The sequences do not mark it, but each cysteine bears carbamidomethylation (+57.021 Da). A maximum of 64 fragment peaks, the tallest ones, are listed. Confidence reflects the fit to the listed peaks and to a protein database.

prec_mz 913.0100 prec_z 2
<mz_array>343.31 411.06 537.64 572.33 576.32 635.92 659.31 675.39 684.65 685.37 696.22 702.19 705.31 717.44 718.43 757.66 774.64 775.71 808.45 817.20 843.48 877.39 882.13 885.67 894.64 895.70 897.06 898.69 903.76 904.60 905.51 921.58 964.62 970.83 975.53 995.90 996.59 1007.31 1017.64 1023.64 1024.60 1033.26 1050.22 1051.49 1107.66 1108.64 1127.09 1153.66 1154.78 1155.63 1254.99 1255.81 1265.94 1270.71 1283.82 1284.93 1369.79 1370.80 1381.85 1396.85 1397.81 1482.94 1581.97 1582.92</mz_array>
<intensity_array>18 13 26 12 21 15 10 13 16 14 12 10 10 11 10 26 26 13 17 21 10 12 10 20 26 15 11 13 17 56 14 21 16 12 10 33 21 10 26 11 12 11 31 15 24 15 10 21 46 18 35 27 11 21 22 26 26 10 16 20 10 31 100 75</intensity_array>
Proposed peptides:
1) SIEVLEHLGYEVLVPK | 99%
Elemental formula: C85H137N19O25
What each peak is:
343.31  y3+
635.92  b11++
684.65  y6+
808.45  b7+
904.60  y8+
905.51  y8+ 13C
921.58  b8+
1017.64  y9+
1154.78  y10+
1155.63  y10+ 13C
1270.71  b11+
1283.82  y11+
1369.79  b12+
1370.80  b12+ 13C
1396.85  y12+
1397.81  y12+ 13C
1482.94  b13+
1581.97  b14+
1582.92  b14+ 13C

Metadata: Sample from Cutibacterium granulosum DSM 20700. Digestion protease: trypsin. Acquisition: CID on Orbitrap Fusion Lumos. Fragment masses are of low resolution, good to about 0.5 m/z.